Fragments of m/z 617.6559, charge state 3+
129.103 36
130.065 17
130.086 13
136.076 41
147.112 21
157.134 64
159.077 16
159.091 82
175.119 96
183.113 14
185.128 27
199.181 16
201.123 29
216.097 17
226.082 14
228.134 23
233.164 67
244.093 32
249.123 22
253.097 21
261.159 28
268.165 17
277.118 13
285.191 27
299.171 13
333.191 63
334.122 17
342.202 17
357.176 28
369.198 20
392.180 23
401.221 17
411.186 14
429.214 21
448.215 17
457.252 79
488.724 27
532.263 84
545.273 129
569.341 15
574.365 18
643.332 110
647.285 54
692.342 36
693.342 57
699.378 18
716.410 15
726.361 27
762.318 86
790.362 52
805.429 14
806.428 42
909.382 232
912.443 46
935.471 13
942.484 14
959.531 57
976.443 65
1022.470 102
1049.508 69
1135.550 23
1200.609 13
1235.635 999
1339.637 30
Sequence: IK[Carbamyl]VQGFIIFDDYGHR
Match probability: 0.50
Not ruled out: [Carbamyl]-IKVQGFIIFDDYGHR (confidence 0.40)
The doubt is over which residue is modified.
Interpreted peaks (best match):
136.08,immonium Y
175.12,y1
268.17,b2-NH3
285.19,b2
369.20,y3
532.26,y4
569.34,b5
647.29,y5
699.38,b6-NH3
716.41,b6
762.32,y6
909.38,y7
1022.47,y8
1135.55,y9
1339.64,y11

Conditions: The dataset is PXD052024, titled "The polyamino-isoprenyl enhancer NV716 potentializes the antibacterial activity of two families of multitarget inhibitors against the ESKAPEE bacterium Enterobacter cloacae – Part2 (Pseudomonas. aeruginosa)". Sample organism: Pseudomonas aeruginosa BWHPSA046. Recorded for this sample: strain: PAO1; material: total cell lysate; extract: streptavidin enrichment of desthiobiotin-clicked proteins. Cleavage enzyme: trypsin. Acquisition instrument: Q Exactive Plus. These are deconvoluted peaks, so an ion of higher charge, the precursor included, can appear at its 1+ m/z.